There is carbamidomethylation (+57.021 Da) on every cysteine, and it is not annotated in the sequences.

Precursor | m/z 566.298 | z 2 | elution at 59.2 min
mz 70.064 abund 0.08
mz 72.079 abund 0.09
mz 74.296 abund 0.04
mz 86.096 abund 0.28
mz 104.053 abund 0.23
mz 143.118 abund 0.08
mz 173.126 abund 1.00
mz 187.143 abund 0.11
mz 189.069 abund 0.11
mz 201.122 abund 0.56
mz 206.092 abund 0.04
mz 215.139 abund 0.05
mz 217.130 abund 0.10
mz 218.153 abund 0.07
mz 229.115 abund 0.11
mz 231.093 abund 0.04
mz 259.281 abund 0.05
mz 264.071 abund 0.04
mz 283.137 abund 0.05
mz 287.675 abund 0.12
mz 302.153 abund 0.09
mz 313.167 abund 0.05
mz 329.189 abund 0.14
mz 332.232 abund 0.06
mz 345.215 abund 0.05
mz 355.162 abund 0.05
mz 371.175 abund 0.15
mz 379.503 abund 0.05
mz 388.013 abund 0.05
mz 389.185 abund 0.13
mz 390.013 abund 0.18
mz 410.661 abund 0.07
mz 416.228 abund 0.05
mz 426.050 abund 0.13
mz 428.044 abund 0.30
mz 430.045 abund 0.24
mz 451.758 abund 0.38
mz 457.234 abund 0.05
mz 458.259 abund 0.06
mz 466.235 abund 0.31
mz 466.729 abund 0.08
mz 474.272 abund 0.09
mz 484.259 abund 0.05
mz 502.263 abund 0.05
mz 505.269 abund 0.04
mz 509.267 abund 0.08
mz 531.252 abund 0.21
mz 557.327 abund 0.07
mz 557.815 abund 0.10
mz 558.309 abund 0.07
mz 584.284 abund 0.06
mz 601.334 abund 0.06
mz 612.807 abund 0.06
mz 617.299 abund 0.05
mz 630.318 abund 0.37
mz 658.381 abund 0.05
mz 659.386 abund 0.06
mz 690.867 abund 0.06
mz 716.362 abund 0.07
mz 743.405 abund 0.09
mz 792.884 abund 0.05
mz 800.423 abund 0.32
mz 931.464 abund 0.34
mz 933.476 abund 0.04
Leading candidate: SIMGLVDSPGR
Estimated probability: 99%
Could also be: none
Mods: none
Elemental formula: C47H82N14O16S
Calculated mass: 1130.5754 Da
Bonds covered: 7 of 10
Protein: Nickel import system ATP-binding protein NikD (oppD2, I3R0P3)
Residues: 60-70
Organism: Haloferax mediterranei
Stretches of unproven order: S1-I2, P9-R11
Fragment matches:
329.189,y3+
416.228,y4+
531.252,y5+
630.318,y6+
743.405,y7+
800.423,y8+
931.464,y9+
466.235,y9++
201.122,b2+
389.185,b4+
502.263,b5+
601.334,b6+
716.362,b7+
457.234,y9-H2O++
371.175,b4-H2O+
484.259,b5-H2O+
173.126,a2+
474.272,a5+
189.069,int. MG
302.153,int. IMG
70.064,imm. P
72.079,imm. V
86.096,imm. L/I
104.053,imm. M

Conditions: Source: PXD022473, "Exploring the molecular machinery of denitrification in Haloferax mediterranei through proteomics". organism=Haloferax mediterranei ATCC 33500. Recorded for this sample: strain: R-4 (ATCC 33500); material: membrane fraction (detergent micelles); genotype: wild type; treatment: anaerobic with 50 mM nitrate (denitrifying); time: 6 days anaerobic incubation; medium: 20% salt water with 0.5% yeast extract; extract: Triton X-100 solubilised membrane proteins; method: reversed-phase peptide LC, positive ESI QTOF, Auto MS/MS. Enzymatic digestion was performed using trypsin. The experiment used CID for fragmentation.